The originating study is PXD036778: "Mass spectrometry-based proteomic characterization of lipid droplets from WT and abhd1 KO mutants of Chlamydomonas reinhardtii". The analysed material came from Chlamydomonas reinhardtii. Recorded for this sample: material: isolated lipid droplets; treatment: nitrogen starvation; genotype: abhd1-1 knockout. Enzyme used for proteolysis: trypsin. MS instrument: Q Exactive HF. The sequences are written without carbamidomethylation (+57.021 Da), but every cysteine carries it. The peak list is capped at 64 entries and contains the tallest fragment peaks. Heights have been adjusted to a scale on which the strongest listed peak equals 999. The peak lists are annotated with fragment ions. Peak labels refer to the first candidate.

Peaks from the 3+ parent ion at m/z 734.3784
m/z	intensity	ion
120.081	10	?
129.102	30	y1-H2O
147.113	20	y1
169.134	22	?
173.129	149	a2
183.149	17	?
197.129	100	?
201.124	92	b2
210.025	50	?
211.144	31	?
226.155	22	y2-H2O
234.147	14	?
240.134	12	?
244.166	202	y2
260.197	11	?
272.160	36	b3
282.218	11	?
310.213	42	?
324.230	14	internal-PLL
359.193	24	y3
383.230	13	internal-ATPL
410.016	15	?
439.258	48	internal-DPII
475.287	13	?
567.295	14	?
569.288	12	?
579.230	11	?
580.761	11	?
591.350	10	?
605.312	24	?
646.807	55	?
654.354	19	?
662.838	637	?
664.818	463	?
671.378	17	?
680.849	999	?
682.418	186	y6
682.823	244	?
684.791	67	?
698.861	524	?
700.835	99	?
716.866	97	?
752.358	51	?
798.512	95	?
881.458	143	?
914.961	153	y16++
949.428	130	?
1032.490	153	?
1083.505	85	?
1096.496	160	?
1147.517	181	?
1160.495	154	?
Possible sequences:
#1 TVATPLLCM[Oxidation]SAKDDPIIDPK, probability 0.90
Mods: oxidation on M9 | Error: +0.6 ppm | Backbone bonds with an ion: 7 of 19 | Stretches of unproven order: T1-V2, P5-D14, P15-I17